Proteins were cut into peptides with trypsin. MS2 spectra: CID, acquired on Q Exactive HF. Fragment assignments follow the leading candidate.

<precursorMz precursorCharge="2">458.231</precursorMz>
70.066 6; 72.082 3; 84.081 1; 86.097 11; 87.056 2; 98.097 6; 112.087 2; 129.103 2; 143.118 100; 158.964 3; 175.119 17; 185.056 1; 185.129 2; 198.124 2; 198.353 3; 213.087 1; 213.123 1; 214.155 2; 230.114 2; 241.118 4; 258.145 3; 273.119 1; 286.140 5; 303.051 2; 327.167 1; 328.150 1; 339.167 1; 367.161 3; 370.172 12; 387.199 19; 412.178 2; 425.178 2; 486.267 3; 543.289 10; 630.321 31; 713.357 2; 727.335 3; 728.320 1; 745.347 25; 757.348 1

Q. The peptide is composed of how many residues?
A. 8 residues in total.

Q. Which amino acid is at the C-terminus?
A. Arginine, written R.

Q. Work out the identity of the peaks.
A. 175.119 y1, 387.199 y3, 486.267 y4, 543.289 y5, 630.321 y6, 745.347 y7, 286.140 b2, 273.119 y2-NH3, 370.172 y3-NH3, 727.335 y7-H2O, 728.320 y7-NH3, 143.118 a1, 258.145 a2, 213.087 int PD, 70.066 imm(P), 72.082 imm(V), 86.097 imm(L/I), 112.087 imm(R-NH3)

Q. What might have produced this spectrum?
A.
  (cam)-LDSGVPDR | 85%

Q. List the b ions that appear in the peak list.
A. b2.